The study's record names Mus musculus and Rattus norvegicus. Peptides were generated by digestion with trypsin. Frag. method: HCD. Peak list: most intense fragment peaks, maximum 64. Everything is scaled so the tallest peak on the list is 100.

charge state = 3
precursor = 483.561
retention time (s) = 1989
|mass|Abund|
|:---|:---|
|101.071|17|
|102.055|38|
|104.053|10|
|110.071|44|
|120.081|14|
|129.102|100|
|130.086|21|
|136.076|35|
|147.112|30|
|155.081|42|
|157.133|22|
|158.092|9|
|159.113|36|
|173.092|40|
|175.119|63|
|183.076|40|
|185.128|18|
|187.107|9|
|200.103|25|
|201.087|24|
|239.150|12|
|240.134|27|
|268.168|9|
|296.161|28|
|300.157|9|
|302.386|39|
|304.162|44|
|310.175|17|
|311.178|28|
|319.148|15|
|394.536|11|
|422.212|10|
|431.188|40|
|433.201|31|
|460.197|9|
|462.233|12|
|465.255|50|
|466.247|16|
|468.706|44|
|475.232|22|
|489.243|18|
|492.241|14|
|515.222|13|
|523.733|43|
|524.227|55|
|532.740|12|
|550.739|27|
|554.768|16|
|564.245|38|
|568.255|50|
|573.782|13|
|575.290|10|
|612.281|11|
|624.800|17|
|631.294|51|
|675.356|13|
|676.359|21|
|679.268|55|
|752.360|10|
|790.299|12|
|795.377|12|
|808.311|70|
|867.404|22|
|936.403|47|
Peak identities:
- 175.119: y1 +R
- 304.162: y2 +E
- 433.201: y3 +E
- 564.245: y4 +M
- 679.268: y5 +D
- 808.311: y6 +E
- 936.403: y7 +K
- 468.706: y7 2+
- 532.740: y8 2+ +Q
- 568.255: y9 2+ +A
- 624.800: y10 2+ +L
- 201.087: b2 +EA
- 158.092: y1-NH3
- 790.299: y6-H2O
- 460.197: y7-NH3 2+
- 523.733: y8-H2O 2+
- 524.227: y8-NH3 2+
- 183.076: b2-H2O
- 296.161: b3-H2O
- 867.404: b8-H2O
- 102.055: a1
- 173.092: a2
- 157.133: int. AL-CO
- 185.128: int. AL
- 200.103: int. AQ
- 101.071: immonium Q
- 104.053: immonium M
Suggested sequence: EALAQKEDMEER
Match confidence: 99%
PTMs: none | Molecular formula: C58H97N17O24S | Intensity explained: 50% | Bond coverage: 10 of 11 | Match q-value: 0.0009